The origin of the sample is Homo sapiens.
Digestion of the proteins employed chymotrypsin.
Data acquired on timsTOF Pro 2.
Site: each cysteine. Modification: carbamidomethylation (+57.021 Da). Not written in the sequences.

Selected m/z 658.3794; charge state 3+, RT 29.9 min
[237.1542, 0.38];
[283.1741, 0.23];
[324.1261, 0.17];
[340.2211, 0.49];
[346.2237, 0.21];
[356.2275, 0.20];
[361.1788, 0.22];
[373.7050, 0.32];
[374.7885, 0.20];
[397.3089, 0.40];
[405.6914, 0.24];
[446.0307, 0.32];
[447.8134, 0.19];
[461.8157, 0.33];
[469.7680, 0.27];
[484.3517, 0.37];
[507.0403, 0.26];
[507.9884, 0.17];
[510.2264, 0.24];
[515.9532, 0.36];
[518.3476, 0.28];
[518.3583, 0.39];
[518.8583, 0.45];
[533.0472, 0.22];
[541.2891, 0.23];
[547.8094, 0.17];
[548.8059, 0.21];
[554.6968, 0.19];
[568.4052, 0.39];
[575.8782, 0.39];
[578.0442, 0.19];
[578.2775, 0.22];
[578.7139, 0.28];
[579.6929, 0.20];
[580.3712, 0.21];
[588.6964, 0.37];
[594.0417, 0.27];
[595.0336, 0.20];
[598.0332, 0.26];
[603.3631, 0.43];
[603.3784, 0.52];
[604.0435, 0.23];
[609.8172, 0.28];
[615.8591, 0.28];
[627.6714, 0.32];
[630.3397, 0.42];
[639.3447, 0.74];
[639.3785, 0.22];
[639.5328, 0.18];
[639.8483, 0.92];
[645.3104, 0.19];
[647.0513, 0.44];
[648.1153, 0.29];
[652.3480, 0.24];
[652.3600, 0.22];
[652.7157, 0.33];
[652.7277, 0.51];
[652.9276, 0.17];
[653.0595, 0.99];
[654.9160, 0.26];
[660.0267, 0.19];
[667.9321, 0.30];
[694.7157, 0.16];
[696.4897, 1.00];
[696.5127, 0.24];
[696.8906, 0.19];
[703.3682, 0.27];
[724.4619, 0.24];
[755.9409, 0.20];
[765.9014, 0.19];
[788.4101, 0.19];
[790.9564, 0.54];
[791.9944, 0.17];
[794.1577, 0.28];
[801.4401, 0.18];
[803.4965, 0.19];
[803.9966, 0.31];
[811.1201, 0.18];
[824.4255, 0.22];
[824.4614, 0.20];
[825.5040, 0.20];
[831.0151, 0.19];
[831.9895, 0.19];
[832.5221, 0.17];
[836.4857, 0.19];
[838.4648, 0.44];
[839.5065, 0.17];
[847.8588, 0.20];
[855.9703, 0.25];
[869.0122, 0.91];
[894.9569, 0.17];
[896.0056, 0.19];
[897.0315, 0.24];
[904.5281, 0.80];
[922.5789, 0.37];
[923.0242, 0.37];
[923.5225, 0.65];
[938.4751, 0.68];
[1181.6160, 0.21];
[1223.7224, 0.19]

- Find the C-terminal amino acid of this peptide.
  Phenylalanine, symbol F.

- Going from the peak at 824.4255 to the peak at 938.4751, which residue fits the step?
  Measured gap 114.0496 versus residue mass 114.0429: a match to asparagine (N).

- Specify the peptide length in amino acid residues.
  A total of 19 residues.

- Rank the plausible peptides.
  {"KAVGKVIPELNGKLTGMAF": "99%"}

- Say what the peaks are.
  b7+ at 696.4897; y12++ M+1 at 639.8483; b17++ at 869.0122; b18++ at 904.5281; y12++ at 639.3447; y9+ at 938.4751; y18++ M+1 at 923.5225; b7-NH3++ at 340.2211; y12-H2O++ at 630.3397; b9+ at 922.5789; y18++ at 923.0242; prec-NH3+++ at 652.7157; b16++ M+1 at 803.9966; b13++ at 667.9321; b10++ at 518.3476; b14++ at 724.4619; prec-H2O+++ at 652.3600; y8+ at 824.4255; b4+ at 356.2275; b18-NH3++ at 896.0056; b16++ at 803.4965

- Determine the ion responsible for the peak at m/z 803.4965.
  m/z 803.4965, ion b16++, the first 16 residues (KAVGKVIPELNGKLTG), charge 2+.

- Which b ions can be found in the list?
  b4, b7, b9, b10, b13, b14, b16, b17 and b18.

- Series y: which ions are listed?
  y8, y9, y12 and y18.